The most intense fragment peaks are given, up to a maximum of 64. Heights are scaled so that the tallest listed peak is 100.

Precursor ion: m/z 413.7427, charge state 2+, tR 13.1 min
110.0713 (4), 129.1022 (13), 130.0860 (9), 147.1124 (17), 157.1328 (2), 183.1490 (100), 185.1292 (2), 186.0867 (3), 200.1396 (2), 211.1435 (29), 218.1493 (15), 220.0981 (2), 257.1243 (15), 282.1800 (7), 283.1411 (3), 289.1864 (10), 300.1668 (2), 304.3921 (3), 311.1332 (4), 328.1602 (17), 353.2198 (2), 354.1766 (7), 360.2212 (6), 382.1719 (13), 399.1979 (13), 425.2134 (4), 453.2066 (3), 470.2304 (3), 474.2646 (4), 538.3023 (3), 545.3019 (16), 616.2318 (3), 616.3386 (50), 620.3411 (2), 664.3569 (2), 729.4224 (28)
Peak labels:
129.10  y_1-H2O
130.09  y_1-NH3
147.11  y_1
157.13  internal-LA-CO
183.15  a_2
185.13  internal-LA
186.09  internal-AN
200.14  y_2-H2O
211.14  b_2
218.15  y_2
257.12  internal-AAN
282.18  b_3
289.19  y_3
328.16  internal-AANA
353.22  b_4
360.22  y_4
474.26  y_5
538.30  b_6
545.30  y_6
616.34  y_7
729.42  y_8
Proposed sequence: PLAANAAAK
Match confidence: 99%
Modifications: none | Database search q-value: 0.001 | Protein: Peridinin-chlorophyll a-binding protein (PCP, A0A2U8YM09) | Residues: 344-352

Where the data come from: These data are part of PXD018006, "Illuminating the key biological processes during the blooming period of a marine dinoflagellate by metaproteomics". The material is from Prorocentrum donghaiense. Sample details: material: cells (field phytoplankton); setting: coastal sea, dinoflagellate bloom area; extract: tryptic peptides, high-pH reversed-phase fraction. The proteins were cleaved with trypsin. Instrument: Q Exactive HF; fragmentation: HCD.